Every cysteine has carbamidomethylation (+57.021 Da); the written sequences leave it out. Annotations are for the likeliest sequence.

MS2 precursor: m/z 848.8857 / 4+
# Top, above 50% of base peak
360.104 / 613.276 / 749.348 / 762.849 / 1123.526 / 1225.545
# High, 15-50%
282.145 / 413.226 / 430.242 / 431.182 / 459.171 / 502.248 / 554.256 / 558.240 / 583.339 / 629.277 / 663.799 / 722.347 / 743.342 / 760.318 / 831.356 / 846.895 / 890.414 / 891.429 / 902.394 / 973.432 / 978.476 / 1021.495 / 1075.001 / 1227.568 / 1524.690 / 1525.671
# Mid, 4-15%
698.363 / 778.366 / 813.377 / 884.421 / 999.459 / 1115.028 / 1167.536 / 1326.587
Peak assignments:
  413.226 y3 +HTR
  698.363 y6 +DAV
  813.377 y7 +D
  884.421 y8 +A
  999.459 y9 +D
  1225.545 y11 +PE
  613.276 y11^2
  1326.587 y12 +T
  663.799 y12^2
  1524.690 y14 +PT
  762.849 y14^2
  846.895 y16^2 +PA
  890.414 y17^2 +S
  1075.001 y22^2
  1123.526 y23^2 +P
  749.348 y23^3
  778.366 y24^3 +S
  360.104 b3 +DED
  459.171 b4 +V
  558.240 b5 +V
  629.277 b6 +A
  760.318 b7 +M
  831.356 b8 +A
  902.394 b9 +A
  973.432 b10 +A
  282.145 internal-SPP
Potential peptides:
- DEDVVAMAAASSPPSGGASPAPTTPEDADDAVHTR (confidence 99%)
Modifications: none; Elemental formula: C139H218N40O57S; Monoisotopic mass: 3391.5110 Da; From protein: Serine/threonine-protein kinase pkn6 (pkn6, P54738); Species: Myxococcus xanthus

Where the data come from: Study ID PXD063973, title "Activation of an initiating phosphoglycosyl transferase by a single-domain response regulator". The sample derives from Myxococcus xanthus DK 1622. Sample conditions: strain: DK1622 background; material: cells. Peptides were produced with trypsin as the protease. Measured on Orbitrap Exploris 480 (HCD).